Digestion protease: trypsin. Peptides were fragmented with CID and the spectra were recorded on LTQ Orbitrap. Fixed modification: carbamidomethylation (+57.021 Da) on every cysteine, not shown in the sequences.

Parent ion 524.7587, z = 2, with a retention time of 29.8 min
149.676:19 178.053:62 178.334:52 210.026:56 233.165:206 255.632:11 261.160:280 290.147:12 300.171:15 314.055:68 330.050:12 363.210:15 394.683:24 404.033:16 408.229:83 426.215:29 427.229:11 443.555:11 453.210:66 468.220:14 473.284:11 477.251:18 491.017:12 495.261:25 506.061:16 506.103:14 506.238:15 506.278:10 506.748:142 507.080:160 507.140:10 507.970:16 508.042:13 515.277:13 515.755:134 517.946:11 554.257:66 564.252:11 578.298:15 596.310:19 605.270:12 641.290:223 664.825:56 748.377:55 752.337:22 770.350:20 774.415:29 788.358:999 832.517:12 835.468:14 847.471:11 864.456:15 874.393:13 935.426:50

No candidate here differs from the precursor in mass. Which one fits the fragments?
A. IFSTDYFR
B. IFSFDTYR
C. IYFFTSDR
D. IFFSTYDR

D fits best. b and y ions matched to peaks: 6 for A, 8 for B, 4 for C and 13 for D.

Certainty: 99%
Peak assignments: a2 233.165, b2 261.160, y2 290.147, y6(2+) 394.683, b3 408.229, y3 453.210, y7(2+) 468.220, b4-H2O 477.251, b4 495.261, p-H2O(2+) 515.755, y4 554.257, b5-H2O 578.298, b5 596.310, y5 641.290, y6-H2O 770.350, y6 788.358, b7 874.393, y7 935.426